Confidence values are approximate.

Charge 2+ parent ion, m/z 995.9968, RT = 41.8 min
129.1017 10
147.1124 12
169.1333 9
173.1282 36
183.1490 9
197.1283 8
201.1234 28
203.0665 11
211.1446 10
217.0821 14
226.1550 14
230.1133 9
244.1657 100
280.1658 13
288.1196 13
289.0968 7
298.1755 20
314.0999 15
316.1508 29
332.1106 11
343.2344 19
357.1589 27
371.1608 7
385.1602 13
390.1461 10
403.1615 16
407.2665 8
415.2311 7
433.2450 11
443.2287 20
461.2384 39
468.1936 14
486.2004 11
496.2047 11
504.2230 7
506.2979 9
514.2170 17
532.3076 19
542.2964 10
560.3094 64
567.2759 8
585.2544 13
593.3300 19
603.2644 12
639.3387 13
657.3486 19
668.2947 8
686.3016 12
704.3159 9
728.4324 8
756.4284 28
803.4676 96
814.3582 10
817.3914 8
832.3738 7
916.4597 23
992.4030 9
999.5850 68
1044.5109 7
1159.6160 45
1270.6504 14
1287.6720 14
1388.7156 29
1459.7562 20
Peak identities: 129.10: y1-H2O, 147.11: y1, 169.13: int PV-CO, 173.13: a2, 183.15: int PL-CO, 197.13: int PV, 201.12: b2, 203.07: int DS, 211.14: int PL, 217.08: int SE, 226.16: y2-H2O, 230.11: int TQ, 244.17: y2, 280.17: int PLS-H2O, 288.12: int SEA, 289.10: int QC[+57.0215], 298.18: int PLS, 314.10: int DSE-H2O, 316.15: b3, 332.11: int DSE, 343.23: y3, 357.16: int C[+57.0215]PV, 390.15: int TQC[+57.0215], 407.27: int PVPL, 461.24: int PLSY, 506.30: y4, 514.22: b5-H2O, 560.31: int PLSYV, 585.25: b6-H2O, 593.33: y5, 603.26: b6, 686.30: b7-H2O, 704.32: b7, 803.47: y7, 814.36: b8-H2O, 832.37: b8, 992.40: b9, 999.59: y9, 1159.62: y10, 1270.65: y11-NH3, 1287.67: y11, 1388.72: y12, 1459.76: y13
Rank 1: SLDSEATQC[+57.0215]PVPLSYVPK
Confidence in the match: 99%
Molecular formula: C87H139N21O30S
Monoisotopic mass: 1989.9717 Da
Matched intensity: 78%
Specificity: one end was not made by the enzyme

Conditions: The sample originates from Mus musculus. Sample details: material: liver; extract: carbamyl-lysine peptide immunoenrichment. Cleaved with trypsin. Instrument: Orbitrap Fusion Lumos, HCD.